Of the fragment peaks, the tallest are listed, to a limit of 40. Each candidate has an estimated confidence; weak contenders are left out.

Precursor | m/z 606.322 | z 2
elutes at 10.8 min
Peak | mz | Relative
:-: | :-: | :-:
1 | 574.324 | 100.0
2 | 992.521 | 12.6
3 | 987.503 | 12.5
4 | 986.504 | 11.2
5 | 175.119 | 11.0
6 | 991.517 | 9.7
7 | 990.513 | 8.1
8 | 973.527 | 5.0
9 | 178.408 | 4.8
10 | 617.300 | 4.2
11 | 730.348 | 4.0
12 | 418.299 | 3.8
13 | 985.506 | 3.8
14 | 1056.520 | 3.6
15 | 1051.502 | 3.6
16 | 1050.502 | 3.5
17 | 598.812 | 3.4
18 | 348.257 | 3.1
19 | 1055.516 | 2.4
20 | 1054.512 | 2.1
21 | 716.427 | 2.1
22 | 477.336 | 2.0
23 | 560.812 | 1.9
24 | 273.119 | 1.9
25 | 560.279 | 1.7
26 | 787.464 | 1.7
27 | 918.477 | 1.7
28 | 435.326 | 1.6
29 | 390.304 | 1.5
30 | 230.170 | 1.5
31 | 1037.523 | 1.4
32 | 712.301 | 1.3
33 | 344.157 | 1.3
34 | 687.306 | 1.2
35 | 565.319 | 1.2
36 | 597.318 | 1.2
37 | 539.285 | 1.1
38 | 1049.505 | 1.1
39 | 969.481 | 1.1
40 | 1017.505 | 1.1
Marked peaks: y1 = 175.119, y6 = 560.279, b1 = 418.299, b8 = 1037.523, y2-NH3 = 273.119, y3-NH3 = 344.157, y8-CH4SO = 730.348, b5-CH4SO = 716.427, b6-CH4SO = 787.464, b8-CH4SO = 973.527, a1 = 390.304, a2 = 477.336, precursor-CH4SO++ = 574.324, precursor-H2O++ = 597.318
Peptide matches:
* [TMTpro]-LSM[Oxidation]GAAADR (0.55)

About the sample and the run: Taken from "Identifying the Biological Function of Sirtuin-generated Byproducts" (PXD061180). Sample species: Homo sapiens. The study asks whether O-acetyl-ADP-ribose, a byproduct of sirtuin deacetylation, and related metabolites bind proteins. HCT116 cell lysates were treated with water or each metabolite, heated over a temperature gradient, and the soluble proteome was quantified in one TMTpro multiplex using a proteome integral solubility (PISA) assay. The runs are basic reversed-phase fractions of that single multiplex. Peptides were generated by digestion with trypsin. Fragmentation by HCD; spectra measured on Orbitrap Fusion Lumos.